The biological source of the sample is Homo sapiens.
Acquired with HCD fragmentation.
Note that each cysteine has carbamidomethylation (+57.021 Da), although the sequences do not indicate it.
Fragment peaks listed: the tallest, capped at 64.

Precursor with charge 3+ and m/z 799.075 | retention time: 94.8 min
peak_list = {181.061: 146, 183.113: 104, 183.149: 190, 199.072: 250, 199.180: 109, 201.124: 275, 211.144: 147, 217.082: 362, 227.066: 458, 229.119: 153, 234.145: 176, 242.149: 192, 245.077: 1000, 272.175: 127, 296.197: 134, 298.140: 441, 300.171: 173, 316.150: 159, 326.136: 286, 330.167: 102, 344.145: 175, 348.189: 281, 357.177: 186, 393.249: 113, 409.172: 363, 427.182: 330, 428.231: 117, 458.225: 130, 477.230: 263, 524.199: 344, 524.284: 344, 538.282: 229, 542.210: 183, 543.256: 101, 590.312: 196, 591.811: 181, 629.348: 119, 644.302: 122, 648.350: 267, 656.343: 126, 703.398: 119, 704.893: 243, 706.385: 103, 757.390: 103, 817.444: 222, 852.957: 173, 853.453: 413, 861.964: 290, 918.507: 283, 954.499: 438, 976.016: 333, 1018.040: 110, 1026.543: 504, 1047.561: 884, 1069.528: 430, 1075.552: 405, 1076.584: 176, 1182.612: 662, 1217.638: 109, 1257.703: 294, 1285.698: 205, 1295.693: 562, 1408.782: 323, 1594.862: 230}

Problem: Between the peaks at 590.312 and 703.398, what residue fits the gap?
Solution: The observed gap, 113.086, agrees with the residue mass of leucine or isoleucine (L/I), 113.084.

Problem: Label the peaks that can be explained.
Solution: int. VT-H2O at 183.113 | int. VT at 201.124 | a2 at 217.082 | b2-H2O at 227.066 | int. DL at 229.119 | y2 at 234.145 | int. LQ at 242.149 | b2 at 245.077 | int. WL-CO at 272.175 | int. WL at 300.171 | a3 at 316.150 | b3-H2O at 326.136 | int. TDL at 330.167 | b3 at 344.145 | y3 at 348.189 | int. DLQ at 357.177 | b4-H2O at 427.182 | int. LQW at 428.231 | int. TDLQ at 458.225 | y4 at 477.230 | b5-H2O at 542.210 | int. DLQW at 543.256 | y5 at 590.312 | y10^2+ at 591.811 | y11^2+ at 648.350 | y6 at 703.398 | y12^2+ at 704.893 | y7 at 817.444 | y14-H2O^2+ at 852.957 | y14-NH3^2+ at 853.453 | y14^2+ at 861.964 | y15^2+ at 918.507 | y8 at 954.499 | y16^2+ at 976.016 | y17^2+ at 1026.543 | y9 at 1069.528 | y10 at 1182.612 | y11 at 1295.693 | y12 at 1408.782 | y13 at 1594.862

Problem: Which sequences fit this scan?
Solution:
1. EN(deam)VTDLQWLILDHNLLENSK (almost certain, 99%)